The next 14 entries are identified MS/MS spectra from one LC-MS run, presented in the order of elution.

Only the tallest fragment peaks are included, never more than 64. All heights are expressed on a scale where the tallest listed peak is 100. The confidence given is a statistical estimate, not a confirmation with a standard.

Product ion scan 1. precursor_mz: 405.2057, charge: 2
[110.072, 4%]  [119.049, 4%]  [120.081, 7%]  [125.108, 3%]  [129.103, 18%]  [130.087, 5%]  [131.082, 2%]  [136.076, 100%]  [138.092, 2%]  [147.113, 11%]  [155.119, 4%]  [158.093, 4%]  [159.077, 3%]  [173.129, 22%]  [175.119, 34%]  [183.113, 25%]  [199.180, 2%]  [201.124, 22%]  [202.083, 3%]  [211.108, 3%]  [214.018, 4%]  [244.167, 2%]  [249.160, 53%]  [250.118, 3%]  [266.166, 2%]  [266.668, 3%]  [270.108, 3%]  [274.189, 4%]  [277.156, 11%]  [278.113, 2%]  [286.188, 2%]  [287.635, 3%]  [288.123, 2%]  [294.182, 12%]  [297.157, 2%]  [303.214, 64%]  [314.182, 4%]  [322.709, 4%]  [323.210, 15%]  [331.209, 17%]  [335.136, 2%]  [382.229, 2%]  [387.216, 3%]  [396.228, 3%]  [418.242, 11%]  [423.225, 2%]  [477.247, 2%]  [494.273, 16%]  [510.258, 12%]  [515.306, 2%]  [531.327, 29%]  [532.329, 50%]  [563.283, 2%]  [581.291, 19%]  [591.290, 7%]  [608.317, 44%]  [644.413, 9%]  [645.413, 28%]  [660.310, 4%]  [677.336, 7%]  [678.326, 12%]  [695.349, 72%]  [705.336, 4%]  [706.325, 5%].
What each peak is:
| m/z | ion |
|---|---|
| 147.113 | y1 |
| 294.182 | y2 |
| 423.225 | y3 |
| 510.258 | y4 |
| 581.291 | y5 |
| 129.103 | y1-H2O |
| 130.087 | y1-NH3 |
| 277.156 | y2-NH3 |
| 563.283 | y5-H2O |
| 211.108 | b2-H2O |
| 201.124 | a2 |
| 120.081 | imm. F |
First choice: EVASEFK (highly likely, 90%)

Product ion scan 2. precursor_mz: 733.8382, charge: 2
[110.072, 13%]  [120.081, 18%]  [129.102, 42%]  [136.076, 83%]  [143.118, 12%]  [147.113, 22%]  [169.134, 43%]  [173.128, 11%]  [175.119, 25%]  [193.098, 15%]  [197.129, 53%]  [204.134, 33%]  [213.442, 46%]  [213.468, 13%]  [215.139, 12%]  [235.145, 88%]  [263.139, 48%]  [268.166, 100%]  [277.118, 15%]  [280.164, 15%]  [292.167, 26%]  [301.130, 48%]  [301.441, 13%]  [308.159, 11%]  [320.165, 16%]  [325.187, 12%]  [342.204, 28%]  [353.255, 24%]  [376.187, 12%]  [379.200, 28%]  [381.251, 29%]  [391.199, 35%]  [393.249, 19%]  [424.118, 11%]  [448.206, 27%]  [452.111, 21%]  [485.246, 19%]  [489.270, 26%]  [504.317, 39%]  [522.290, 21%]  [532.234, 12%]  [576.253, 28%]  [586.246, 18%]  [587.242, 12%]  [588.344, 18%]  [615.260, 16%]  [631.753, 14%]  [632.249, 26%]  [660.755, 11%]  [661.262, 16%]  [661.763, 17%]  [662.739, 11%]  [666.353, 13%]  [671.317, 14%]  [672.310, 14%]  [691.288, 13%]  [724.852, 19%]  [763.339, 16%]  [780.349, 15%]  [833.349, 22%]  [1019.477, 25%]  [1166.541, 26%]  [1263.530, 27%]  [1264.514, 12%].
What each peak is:
| m/z | ion |
|---|---|
| 147.113 | y1 |
| 204.134 | y2 |
| 666.353 | y6 |
| 1019.477 | y9 |
| 1166.541 | y10 |
| 301.130 | b2 |
| 448.206 | b3 |
| 1263.530 | b10 |
| 129.102 | y1-H2O |
| 376.187 | internal-FLD |
| 110.072 | imm. H |
| 120.081 | imm. F |
| 136.076 | imm. Y |
First choice: YHFHSESFLDGK (highly likely, 90%)

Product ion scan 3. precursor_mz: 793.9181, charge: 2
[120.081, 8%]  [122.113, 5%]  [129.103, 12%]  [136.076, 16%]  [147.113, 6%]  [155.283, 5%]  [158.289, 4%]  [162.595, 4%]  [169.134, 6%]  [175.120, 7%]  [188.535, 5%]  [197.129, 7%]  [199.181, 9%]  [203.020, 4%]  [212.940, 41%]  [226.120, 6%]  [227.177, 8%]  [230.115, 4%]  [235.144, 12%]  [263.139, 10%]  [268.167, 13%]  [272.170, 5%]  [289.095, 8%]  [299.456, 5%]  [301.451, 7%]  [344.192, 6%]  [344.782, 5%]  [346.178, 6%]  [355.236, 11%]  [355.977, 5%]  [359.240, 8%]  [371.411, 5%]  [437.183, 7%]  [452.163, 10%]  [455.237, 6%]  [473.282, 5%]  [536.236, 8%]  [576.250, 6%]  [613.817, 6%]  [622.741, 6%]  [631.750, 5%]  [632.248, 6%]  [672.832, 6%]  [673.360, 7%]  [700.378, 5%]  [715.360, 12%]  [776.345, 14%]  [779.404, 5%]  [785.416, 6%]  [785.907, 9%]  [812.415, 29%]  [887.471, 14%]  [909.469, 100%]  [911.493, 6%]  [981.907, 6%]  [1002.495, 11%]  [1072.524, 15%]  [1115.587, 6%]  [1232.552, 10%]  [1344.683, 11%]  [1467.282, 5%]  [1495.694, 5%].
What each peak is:
| m/z | ion |
|---|---|
| 175.120 | y1 |
| 359.240 | y3 |
| 887.471 | y7 |
| 1002.495 | y8 |
| 1115.587 | y9 |
| 1344.683 | y11 |
| 344.192 | b3 |
| 613.817 | y10-NH3^2+ |
| 226.120 | b2-NH3 |
| 785.416 | precursor-NH3^2+ |
| 136.076 | imm. Y |
First choice: NKTQIDHYIDIAR (almost certain, 98%)
Apparently also in the isolation window: LLQC[Carbamidomethyl]YPPPEDGAVK, charge 2, m/z 793.90; its peaks: y1 147.113, b2 227.177, b3 355.236, y7 715.360, y8 812.415, y9 909.469, y10 1072.524, y11 1232.552

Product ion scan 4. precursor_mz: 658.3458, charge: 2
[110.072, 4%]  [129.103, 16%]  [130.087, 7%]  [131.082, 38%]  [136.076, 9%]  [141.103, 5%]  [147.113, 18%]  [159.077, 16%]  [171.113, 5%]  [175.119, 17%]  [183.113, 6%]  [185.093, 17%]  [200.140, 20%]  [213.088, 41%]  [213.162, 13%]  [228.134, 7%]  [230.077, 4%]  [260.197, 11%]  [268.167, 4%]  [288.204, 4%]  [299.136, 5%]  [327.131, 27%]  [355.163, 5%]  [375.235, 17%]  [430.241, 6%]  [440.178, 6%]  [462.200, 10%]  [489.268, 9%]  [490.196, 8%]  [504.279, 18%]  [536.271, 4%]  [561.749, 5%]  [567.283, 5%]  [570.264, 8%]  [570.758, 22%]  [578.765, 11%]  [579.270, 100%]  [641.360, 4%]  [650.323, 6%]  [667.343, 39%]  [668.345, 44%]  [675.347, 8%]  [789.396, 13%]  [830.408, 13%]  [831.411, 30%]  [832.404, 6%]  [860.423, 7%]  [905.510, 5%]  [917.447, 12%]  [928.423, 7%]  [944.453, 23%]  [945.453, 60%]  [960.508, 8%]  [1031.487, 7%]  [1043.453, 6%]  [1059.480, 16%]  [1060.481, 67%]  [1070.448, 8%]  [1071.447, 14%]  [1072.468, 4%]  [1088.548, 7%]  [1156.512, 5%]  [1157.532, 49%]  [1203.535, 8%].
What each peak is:
| m/z | ion |
|---|---|
| 147.113 | y1 |
| 260.197 | y2 |
| 489.268 | y4 |
| 960.508 | y8 |
| 228.134 | b2 |
| 129.103 | y1-H2O |
| 130.087 | y1-NH3 |
| 536.271 | y9-NH3^2+ |
| 200.140 | a2 |
First choice: NLQDDLKDNIK (highly likely, 90%)

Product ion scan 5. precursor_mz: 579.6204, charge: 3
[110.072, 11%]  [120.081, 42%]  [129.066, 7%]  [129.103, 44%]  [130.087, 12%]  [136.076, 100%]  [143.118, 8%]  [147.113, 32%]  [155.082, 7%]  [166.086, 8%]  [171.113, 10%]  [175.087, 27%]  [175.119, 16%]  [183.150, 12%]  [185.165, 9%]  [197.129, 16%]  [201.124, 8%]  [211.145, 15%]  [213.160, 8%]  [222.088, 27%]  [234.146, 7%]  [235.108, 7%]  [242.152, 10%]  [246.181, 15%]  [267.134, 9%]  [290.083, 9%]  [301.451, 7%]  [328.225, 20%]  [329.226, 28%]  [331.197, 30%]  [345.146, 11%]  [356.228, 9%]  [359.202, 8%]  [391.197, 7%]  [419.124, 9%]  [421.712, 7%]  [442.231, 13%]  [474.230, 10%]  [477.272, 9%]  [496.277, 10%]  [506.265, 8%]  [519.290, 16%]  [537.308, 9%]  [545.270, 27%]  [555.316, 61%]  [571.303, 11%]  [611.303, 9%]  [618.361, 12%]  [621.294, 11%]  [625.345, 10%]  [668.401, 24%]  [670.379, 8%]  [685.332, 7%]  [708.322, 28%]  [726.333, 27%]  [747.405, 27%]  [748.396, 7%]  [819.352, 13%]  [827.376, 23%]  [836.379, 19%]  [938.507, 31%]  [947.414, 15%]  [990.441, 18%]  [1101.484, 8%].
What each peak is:
| m/z | ion |
|---|---|
| 147.113 | y1 |
| 496.277 | y4 |
| 611.303 | y5 |
| 726.333 | y6 |
| 827.376 | y7 |
| 990.441 | y8 |
| 356.228 | b3 |
| 519.290 | b4 |
| 618.361 | b5 |
| 747.405 | b6 |
| 506.265 | b8^2+ |
| 621.294 | b10^2+ |
| 129.103 | y1-H2O |
| 130.087 | y1-NH3 |
| 708.322 | y6-H2O |
| 1101.484 | y9-H2O |
| 211.145 | b2-NH3 |
| 391.197 | internal-VQY |
| 120.081 | imm. F |
| 136.076 | imm. Y |
First choice: KVQYVEYTDDTFTK (almost certain, 99%)

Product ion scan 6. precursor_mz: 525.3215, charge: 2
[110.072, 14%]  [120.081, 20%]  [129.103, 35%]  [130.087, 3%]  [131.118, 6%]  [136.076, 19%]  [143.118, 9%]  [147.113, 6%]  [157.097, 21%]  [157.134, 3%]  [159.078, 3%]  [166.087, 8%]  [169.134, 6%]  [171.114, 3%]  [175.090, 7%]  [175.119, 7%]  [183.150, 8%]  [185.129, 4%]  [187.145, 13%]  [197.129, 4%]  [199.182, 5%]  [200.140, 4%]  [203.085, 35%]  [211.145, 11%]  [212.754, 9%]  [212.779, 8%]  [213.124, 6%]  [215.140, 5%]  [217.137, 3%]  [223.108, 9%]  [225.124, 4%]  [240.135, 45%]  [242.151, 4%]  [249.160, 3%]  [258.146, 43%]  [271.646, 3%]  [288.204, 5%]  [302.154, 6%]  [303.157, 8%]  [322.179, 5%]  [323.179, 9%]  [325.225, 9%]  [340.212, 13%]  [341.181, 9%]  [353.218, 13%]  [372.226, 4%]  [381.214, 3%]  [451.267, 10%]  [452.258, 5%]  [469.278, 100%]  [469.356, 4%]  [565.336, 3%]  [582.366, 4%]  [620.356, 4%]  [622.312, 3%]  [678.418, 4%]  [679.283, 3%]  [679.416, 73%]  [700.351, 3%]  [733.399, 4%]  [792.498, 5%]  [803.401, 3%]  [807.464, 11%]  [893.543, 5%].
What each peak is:
| m/z | ion |
|---|---|
| 147.113 | y1 |
| 372.226 | y4 |
| 469.278 | y5 |
| 582.366 | y6 |
| 679.416 | y7 |
| 340.212 | y7^2+ |
| 792.498 | y8 |
| 893.543 | y9 |
| 157.097 | b2 |
| 258.146 | b3 |
| 678.418 | b7 |
| 130.087 | y1-NH3 |
| 452.258 | y5-NH3 |
| 565.336 | y6-NH3 |
| 240.135 | b3-H2O |
| 353.218 | b4-H2O |
| 129.103 | a2 |
| 183.150 | internal-LP-CO |
| 187.145 | internal-TL-CO |
| 197.129 | internal-TL-H2O |
| 211.145 | internal-LP |
| 215.140 | internal-TL |
First choice: GVTLPLPPAGK (almost certain, 99%)

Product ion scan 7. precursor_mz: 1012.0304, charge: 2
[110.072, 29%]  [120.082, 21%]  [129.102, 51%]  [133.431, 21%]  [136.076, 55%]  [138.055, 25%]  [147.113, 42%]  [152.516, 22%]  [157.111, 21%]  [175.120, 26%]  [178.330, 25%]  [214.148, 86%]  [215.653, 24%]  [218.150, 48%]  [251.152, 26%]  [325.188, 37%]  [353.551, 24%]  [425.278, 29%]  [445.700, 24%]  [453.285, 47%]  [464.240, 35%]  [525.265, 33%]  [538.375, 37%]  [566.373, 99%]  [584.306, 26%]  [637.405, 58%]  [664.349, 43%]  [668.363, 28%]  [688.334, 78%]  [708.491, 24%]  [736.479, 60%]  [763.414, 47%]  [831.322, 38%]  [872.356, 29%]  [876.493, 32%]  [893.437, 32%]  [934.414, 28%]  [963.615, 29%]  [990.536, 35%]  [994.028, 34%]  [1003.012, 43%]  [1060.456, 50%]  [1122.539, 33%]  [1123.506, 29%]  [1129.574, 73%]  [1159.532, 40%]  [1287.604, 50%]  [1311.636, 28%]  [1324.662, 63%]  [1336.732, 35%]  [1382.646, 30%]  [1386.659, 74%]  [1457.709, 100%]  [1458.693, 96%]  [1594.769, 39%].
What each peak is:
| m/z | ion |
|---|---|
| 147.113 | y1 |
| 218.150 | y2 |
| 525.265 | y5 |
| 688.334 | y6 |
| 1060.456 | y9 |
| 1159.532 | y10 |
| 1287.604 | y11 |
| 1386.659 | y12 |
| 1457.709 | y13 |
| 453.285 | b5 |
| 566.373 | b6 |
| 637.405 | b7 |
| 736.479 | b8 |
| 963.615 | b10 |
| 668.363 | b13^2+ |
| 129.102 | y1-H2O |
| 538.375 | a6 |
| 1003.012 | precursor-H2O^2+ |
| 325.188 | internal-GGPI |
| 136.076 | imm. Y |
First choice: KGGPIIAVQVENEYGSYAK (almost certain, 99%)

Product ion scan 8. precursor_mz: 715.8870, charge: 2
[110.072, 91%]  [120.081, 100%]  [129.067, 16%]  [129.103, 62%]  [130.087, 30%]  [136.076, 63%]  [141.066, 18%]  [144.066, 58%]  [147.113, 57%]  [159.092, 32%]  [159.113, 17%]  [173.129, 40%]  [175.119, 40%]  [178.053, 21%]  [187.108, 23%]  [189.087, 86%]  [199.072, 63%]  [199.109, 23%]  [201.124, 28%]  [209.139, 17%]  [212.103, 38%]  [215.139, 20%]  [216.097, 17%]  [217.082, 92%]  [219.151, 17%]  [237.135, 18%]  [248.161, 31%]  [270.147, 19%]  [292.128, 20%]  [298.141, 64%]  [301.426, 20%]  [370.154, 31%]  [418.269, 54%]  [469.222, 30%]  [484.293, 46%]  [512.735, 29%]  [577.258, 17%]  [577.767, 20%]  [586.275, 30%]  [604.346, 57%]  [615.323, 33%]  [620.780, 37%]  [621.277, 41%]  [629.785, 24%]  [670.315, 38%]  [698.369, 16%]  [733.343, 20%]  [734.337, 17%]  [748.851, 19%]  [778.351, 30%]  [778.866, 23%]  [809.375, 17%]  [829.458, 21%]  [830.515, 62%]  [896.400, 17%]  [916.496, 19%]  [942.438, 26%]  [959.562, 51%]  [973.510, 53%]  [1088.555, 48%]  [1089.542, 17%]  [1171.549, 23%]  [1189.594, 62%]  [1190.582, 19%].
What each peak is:
| m/z | ion |
|---|---|
| 147.113 | y1 |
| 418.269 | y4 |
| 604.346 | y5 |
| 830.515 | y7 |
| 959.562 | y8 |
| 129.103 | y1-H2O |
| 130.087 | y1-NH3 |
| 141.066 | b2-H2O |
| 212.103 | b3-H2O |
| 159.092 | imm. W |
First choice: GTANQELLWSALK (highly likely, 90%)

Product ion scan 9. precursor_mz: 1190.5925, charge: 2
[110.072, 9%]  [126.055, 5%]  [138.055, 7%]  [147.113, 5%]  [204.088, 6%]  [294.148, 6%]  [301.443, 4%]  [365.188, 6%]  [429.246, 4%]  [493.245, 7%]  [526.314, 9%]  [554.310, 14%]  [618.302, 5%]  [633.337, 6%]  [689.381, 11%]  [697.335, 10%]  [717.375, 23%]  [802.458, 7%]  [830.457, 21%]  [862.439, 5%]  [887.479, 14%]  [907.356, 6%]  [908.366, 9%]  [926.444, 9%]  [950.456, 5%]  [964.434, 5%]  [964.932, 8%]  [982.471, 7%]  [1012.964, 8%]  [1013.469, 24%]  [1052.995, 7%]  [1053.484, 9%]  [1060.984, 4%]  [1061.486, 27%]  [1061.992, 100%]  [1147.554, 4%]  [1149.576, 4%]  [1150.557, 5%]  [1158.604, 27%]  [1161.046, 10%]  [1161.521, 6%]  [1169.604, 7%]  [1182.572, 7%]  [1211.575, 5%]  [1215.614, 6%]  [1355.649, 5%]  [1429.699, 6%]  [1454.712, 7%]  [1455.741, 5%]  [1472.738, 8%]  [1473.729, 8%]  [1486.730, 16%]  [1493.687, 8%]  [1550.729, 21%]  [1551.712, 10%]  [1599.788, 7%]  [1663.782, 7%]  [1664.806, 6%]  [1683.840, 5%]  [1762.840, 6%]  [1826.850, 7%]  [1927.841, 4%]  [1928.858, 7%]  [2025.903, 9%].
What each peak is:
| m/z | ion |
|---|---|
| 147.113 | y1 |
| 294.148 | y2 |
| 365.188 | y3 |
| 493.245 | y5 |
| 697.335 | y7 |
| 926.444 | y9 |
| 1211.575 | y12 |
| 1550.729 | y16 |
| 982.471 | y19^2+ |
| 554.310 | b5 |
| 717.375 | b6 |
| 830.457 | b7 |
| 887.479 | b8 |
| 1169.604 | b11 |
| 1683.840 | b16 |
| 429.246 | y5-CH4SO |
| 633.337 | y7-CH4SO |
| 862.439 | y9-CH4SO |
| 1486.730 | y16-CH4SO |
| 526.314 | a5 |
| 689.381 | a6 |
| 802.458 | a7 |
| 110.072 | imm. H |
First choice: VIGFHYLGPNAGEVTQGFGAAM[Oxidation]K (almost certain, 99%)

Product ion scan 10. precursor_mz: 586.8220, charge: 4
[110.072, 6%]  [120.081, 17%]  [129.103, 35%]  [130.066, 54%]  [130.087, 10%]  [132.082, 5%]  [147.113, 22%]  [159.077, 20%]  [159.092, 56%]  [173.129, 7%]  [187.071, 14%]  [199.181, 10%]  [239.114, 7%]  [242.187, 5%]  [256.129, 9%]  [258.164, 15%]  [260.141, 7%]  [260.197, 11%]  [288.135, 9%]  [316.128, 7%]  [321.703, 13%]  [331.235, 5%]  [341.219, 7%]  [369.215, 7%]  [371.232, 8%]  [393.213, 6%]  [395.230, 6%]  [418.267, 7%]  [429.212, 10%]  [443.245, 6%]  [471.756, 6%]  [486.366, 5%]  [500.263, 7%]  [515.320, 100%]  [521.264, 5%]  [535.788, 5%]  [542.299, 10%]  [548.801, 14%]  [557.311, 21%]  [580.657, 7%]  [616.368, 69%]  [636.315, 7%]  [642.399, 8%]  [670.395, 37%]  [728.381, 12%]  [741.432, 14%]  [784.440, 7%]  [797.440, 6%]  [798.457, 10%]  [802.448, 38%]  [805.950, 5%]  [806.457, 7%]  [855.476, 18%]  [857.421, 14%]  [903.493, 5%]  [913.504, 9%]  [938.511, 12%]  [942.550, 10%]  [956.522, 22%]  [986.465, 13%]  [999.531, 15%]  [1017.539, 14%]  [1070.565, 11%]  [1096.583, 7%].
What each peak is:
| m/z | ion |
|---|---|
| 147.113 | y1 |
| 260.197 | y2 |
| 486.366 | y4 |
| 521.264 | b9^2+ |
| 129.103 | y1-H2O |
| 130.087 | y1-NH3 |
| 242.187 | y2-H2O |
| 999.531 | y17-H2O^2+ |
| 636.315 | b11-H2O^2+ |
| 173.129 | a2 |
| 110.072 | imm. H |
| 120.081 | imm. F |
First choice: SIKHPNYNSFTINNDILLIK (highly likely, 90%)
Apparently also in the isolation window: DAEEWFFTK, charge 2, m/z 586.77; its peaks: b2 187.071, y3 395.230, y4 542.299, y5 728.381, y6 857.421, y7 986.465

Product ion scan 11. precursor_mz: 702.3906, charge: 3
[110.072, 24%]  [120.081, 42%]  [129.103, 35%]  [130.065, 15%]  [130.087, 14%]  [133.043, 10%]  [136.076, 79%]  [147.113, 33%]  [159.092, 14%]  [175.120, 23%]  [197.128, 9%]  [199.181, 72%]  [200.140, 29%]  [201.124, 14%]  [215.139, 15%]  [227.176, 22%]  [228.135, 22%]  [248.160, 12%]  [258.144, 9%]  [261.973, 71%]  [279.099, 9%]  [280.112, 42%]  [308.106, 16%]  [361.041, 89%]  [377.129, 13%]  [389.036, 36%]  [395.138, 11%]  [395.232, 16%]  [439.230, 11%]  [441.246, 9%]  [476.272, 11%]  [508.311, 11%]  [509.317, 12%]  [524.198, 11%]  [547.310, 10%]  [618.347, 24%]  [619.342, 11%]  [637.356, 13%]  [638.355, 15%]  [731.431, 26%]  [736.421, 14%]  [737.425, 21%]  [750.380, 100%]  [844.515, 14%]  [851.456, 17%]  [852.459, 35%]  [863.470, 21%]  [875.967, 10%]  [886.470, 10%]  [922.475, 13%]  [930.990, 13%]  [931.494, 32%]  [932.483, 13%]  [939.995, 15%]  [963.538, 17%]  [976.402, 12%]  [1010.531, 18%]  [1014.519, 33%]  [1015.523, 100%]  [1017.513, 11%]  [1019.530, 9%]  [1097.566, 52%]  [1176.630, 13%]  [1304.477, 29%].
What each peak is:
| m/z | ion |
|---|---|
| 147.113 | y1 |
| 476.272 | y4 |
| 547.310 | y5 |
| 618.347 | y6 |
| 731.431 | y7 |
| 844.515 | y8 |
| 875.967 | y16^2+ |
| 939.995 | y17^2+ |
| 227.176 | b2 |
| 129.103 | y1-H2O |
| 130.087 | y1-NH3 |
| 258.144 | y2-H2O |
| 930.990 | y17-H2O^2+ |
| 931.494 | y17-NH3^2+ |
| 199.181 | a2 |
| 110.072 | imm. H |
First choice: LIQTDHPQISQIIAASLEK (highly likely, 90%)

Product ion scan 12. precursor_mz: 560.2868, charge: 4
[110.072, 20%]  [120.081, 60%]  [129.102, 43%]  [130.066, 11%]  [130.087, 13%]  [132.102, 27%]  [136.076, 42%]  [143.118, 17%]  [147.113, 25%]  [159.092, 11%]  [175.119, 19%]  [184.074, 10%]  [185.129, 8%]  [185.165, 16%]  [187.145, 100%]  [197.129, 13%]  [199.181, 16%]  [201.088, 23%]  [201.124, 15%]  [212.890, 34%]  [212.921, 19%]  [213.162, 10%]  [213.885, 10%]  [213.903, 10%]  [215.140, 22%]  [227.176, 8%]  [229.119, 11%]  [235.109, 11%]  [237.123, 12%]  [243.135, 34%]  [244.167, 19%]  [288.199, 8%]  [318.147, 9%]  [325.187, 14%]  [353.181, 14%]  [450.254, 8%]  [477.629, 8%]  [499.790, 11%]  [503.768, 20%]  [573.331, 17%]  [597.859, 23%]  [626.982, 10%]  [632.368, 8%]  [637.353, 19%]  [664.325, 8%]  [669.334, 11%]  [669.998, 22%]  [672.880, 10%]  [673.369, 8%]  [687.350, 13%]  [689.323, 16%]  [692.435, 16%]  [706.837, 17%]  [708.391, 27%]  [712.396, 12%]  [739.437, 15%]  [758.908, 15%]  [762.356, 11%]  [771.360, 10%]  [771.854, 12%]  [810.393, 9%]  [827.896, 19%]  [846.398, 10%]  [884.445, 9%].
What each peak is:
| m/z | ion |
|---|---|
| 147.113 | y1 |
| 244.167 | y2 |
| 687.350 | y6 |
| 706.837 | y12^2+ |
| 771.360 | y13^2+ |
| 827.896 | y14^2+ |
| 884.445 | y15^2+ |
| 215.140 | b2 |
| 129.102 | y1-H2O |
| 130.087 | y1-NH3 |
| 669.334 | y6-H2O |
| 762.356 | y13-H2O^2+ |
| 197.129 | b2-H2O |
| 325.187 | b3-H2O |
| 187.145 | a2 |
| 110.072 | imm. H |
| 159.092 | imm. W |
First choice: TLQQILEAEKEMHGAEWPK (highly likely, 90%)

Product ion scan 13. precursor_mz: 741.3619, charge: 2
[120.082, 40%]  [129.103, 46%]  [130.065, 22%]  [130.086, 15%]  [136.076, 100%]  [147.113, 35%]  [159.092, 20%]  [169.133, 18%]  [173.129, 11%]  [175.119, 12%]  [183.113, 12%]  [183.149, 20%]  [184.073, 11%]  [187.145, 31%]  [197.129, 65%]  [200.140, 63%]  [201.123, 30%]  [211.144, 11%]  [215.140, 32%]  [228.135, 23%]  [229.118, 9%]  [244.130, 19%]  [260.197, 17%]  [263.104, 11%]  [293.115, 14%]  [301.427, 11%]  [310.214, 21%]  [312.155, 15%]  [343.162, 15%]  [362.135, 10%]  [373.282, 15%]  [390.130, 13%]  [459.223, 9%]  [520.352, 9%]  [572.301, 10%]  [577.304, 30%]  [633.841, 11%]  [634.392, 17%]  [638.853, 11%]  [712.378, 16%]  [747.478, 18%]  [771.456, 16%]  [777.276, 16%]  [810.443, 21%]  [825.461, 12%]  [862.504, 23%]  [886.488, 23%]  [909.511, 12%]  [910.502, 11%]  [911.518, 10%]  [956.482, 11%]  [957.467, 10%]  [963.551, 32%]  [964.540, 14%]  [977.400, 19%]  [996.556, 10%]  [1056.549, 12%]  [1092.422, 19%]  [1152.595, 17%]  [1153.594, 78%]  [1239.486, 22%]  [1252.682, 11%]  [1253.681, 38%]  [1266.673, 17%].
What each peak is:
| m/z | ion |
|---|---|
| 147.113 | y1 |
| 260.197 | y2 |
| 373.282 | y3 |
| 520.352 | y4 |
| 634.392 | y5 |
| 747.478 | y6 |
| 862.504 | y7 |
| 963.551 | y8 |
| 390.130 | b3 |
| 129.103 | y1-H2O |
| 130.086 | y1-NH3 |
| 1092.422 | b9-NH3 |
| 362.135 | a3 |
| 343.162 | internal-DIN |
| 120.082 | imm. F |
| 136.076 | imm. Y |
First choice: [Gln->pyro-Glu]-QDYETDINFLLK (almost certain, 99%)

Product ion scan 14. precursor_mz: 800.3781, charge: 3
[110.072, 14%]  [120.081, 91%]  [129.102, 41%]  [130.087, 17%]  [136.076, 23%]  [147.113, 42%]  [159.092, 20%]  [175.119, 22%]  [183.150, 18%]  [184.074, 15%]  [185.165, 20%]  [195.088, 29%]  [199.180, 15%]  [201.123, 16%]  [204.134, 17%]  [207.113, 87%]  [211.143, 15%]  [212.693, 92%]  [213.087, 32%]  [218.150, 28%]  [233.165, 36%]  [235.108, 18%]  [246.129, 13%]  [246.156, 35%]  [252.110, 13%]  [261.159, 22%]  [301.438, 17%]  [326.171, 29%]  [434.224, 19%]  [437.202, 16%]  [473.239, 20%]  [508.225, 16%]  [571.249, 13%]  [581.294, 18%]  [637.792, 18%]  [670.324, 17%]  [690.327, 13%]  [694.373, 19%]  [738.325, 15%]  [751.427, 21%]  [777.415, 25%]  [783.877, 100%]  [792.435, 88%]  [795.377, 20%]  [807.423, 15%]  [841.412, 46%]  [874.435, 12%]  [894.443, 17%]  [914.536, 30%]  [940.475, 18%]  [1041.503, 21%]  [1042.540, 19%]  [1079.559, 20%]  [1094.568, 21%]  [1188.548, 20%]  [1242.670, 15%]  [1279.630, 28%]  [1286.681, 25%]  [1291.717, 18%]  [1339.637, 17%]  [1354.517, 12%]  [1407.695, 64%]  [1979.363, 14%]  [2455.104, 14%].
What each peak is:
| m/z | ion |
|---|---|
| 147.113 | y1 |
| 218.150 | y2 |
| 434.224 | y4 |
| 581.294 | y5 |
| 694.373 | y6 |
| 841.412 | y7 |
| 940.475 | y8 |
| 1188.548 | y10 |
| 235.108 | b2 |
| 129.102 | y1-H2O |
| 130.087 | y1-NH3 |
| 201.123 | y2-NH3 |
| 777.415 | y7-CH4SO |
| 207.113 | a2 |
| 326.171 | internal-PDL |
| 437.202 | internal-FSTT |
| 473.239 | internal-FPDL |
| 120.081 | imm. F |
First choice: SFPDLFSTTSQM[Oxidation]TVM[Oxidation]LFTDAK (highly likely, 90%)

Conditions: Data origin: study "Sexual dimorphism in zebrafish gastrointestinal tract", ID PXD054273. Organism: Danio rerio. GI tract homogenized in 1% SDS with sonication; proteins run ~2 cm into 12% SDS-PAGE, in-gel reduction, alkylation and trypsin digestion; peptides extracted with formic acid/acetonitrile; label-free LC-MS/MS on Q Exactive HF. Sample conditions: material: gastrointestinal tract. Peptides were produced with trypsin as the protease. Spectra from Q Exactive HF, fragmentation method HCD.